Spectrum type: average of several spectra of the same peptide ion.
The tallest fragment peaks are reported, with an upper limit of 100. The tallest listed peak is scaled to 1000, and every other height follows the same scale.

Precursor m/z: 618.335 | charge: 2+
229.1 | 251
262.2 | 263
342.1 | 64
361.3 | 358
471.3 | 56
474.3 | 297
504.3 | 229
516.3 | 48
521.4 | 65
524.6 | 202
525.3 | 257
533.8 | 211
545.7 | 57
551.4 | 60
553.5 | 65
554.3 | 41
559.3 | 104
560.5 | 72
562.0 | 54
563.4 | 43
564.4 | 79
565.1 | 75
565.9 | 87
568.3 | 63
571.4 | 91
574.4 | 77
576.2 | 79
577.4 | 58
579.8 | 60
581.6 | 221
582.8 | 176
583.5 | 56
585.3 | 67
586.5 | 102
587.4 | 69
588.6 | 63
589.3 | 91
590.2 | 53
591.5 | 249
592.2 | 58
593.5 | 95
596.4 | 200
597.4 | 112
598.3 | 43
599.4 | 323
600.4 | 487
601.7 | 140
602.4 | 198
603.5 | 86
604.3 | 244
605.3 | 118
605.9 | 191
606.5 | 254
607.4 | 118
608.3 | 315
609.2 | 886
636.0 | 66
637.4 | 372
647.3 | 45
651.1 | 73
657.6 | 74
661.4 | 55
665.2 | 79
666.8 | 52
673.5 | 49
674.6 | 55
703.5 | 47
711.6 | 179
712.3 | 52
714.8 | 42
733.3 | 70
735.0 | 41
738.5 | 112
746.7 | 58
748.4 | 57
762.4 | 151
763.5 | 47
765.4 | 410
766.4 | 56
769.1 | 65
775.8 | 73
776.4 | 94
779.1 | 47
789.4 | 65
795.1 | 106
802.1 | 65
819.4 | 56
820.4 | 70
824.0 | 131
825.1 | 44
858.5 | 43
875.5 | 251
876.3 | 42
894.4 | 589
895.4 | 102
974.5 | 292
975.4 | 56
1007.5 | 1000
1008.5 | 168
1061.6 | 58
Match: VEIEQYIVSR
Est. probability: 99%
Other contenders: nothing close
PTMs: none
Share of listed intensity explained: 45%
Bonds covered: 8 of 9
Protein's organism: Schizosaccharomyces pombe
Annotated peaks:
- 262.2: y2
- 361.3: y3
- 474.3: y4
- 637.4: y5
- 765.4: y6
- 894.4: y7
- 1007.5: y8
- 504.3: y8^2+
- 229.1: b2
- 342.1: b3
- 471.3: b4
- 599.4: b5
- 762.4: b6
- 875.5: b7
- 974.5: b8
- 1061.6: b9
- 748.4: y6-17
- 858.5: b7-17
- 609.2: parent-18^2+
- 763.5: b6 isotope
- 766.4: y6 isotope
- 895.4: y7 isotope
- 975.4: b8 isotope
- 1008.5: y8 isotope

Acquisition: The sample was taken from Schizosaccharomyces pombe. The peptide ions were fragmented by CID. The fragment scans are low resolution (about ±0.5 m/z).